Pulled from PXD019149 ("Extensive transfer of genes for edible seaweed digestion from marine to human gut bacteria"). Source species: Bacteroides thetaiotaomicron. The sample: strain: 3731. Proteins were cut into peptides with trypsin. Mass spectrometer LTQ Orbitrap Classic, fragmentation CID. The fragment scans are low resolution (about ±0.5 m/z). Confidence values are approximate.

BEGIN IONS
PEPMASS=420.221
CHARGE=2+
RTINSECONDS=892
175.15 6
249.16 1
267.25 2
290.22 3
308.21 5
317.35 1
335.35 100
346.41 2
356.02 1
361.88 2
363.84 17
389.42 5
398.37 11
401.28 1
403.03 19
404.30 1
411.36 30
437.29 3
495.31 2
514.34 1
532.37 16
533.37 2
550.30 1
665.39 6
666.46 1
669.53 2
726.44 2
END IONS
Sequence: LGHEIDR
Certainty: 99%
Also possible: none in contention
Mods: none
Share of listed intensity explained: 75%
Taxon: Bacteroides thetaiotaomicron
Matched peaks: y1 at 175.15; b3 at 308.21; y5++ at 335.35; y6++ at 363.84; precursor-H2O++ at 411.36; b4 at 437.29; y4 at 532.37; b6 at 665.39; b6 isotope at 666.46